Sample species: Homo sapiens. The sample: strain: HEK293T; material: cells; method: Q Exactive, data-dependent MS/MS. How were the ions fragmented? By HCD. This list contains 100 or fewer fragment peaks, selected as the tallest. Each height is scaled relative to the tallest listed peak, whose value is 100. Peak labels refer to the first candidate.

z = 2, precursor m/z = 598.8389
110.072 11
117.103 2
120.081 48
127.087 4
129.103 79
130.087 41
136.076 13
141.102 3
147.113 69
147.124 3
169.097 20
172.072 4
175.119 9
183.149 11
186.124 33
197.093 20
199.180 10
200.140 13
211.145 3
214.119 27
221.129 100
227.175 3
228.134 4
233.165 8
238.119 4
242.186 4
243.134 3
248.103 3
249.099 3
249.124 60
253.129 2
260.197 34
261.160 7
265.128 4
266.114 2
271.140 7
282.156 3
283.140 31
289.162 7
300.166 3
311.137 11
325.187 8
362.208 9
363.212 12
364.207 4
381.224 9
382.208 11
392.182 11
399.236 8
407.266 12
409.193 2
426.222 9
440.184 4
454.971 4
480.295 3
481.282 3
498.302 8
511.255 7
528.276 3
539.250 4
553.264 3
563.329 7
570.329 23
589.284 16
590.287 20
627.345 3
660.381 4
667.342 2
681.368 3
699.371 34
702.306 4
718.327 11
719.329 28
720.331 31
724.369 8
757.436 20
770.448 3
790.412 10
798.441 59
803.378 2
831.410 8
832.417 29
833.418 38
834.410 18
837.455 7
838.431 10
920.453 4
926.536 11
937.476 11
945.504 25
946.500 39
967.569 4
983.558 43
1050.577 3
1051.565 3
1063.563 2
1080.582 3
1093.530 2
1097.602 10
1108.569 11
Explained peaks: immonium F (120.081) | y1-H2O (129.103) | y1-NH3 (130.087) | immonium Y (136.076) | y1 (147.113) | a2 (186.124) | b2-NH3 (197.093) | b2 (214.119) | y2-H2O (242.186) | b3-H2O (253.129) | y2 (260.197) | b3 (271.140) | int NGK (300.166) | b4-H2O (381.224) | b4-NH3 (382.208) | int VEY (392.182) | b4 (399.236) | y3 (407.266) | int EYF (440.184) | b5-H2O (480.295) | b5-NH3 (481.282) | b5 (498.302) | int VEYF (539.250) | int EYFL (553.264) | y4 (570.329) | b6 (627.345) | y5-H2O (681.368) | y5 (699.371) | b7 (790.412) | y6 (798.441) | b8-NH3 (920.453) | y7 (926.536) | b8 (937.476) | y8 (983.558) | y9-NH3 (1080.582) | y9 (1097.602)
Matches: {"VNGKVEYFLK": "99%"}
Formula: C57H89N13O15; Error: +2.6 ppm; Protein match: Chromobox protein homolog 3 (CBX3, Q13185); Protein positions: 41-50; Organism: Homo sapiens; Observed mass: 1195.663 Da